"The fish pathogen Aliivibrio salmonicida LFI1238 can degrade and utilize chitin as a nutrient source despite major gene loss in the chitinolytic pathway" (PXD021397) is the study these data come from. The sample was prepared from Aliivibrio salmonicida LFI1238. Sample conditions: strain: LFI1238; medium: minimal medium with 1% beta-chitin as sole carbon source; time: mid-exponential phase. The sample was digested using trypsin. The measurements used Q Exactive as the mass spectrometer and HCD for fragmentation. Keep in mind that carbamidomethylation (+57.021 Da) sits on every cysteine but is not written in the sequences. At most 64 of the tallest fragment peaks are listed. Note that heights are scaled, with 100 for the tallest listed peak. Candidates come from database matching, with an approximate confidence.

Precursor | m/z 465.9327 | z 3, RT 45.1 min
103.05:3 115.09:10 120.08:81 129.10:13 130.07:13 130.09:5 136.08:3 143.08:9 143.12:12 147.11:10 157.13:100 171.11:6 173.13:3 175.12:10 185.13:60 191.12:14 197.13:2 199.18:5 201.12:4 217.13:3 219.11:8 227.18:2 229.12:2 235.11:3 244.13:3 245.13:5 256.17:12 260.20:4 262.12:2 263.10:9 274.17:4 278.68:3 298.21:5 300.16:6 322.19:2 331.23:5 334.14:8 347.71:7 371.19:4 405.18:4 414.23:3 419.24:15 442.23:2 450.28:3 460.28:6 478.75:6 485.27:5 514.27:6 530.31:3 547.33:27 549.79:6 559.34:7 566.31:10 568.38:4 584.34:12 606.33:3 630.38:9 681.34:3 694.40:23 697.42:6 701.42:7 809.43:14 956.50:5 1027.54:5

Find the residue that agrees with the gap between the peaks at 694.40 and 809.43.
The gap equals 115.03 and corresponds to asparagine (N) with deamidation, which has a residue mass of 115.03.

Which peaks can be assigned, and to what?
y1 +K 147.11; y3 +FR 450.28; y4 +P 547.33; y4(2+) 274.17; y5 +F 694.40; y5(2+) 347.71; y6 +N[+0.9840] 809.43; y7 +F 956.50; y7(2+) 478.75; y8 +A 1027.54; y8(2+) 514.27; y9(2+) +A 549.79; y10(2+) +L 606.33; b2 +AL 185.13; b3 +L 298.21; y1-H2O 129.10; y1-NH3 130.09; y3-NH3(2+) 217.13; y4-NH3 530.31; a2 157.13; internal AA-CO 115.09; internal AA 143.08; internal AF-CO 191.12; internal LL-CO 199.18; internal AF 219.11; internal LL 227.18; internal FN[+0.9840]-CO 235.11; internal FP 245.13; internal LAA 256.17; internal FN[+0.9840] 263.10; internal AFN[+0.9840] 334.14; internal AAFN[+0.9840] 405.18; F immonium 120.08

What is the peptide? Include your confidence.
ALLAAFN[+0.9840]FPFRK
ID confidence: near certain, 99%

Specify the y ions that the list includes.
y1, y3, y4, y5, y6, y7, y8, y9 and y10.

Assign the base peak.
m/z 157.13 is a2: the first 2 residues (AL), charge 1+, minus CO.

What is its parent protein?
Large ribosomal subunit protein uL5 (rplE, B6EPT7), residues 168 to 179.

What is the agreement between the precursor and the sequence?
Compared with the calculated m/z (465.9310), the error amounts to +3.7 ppm.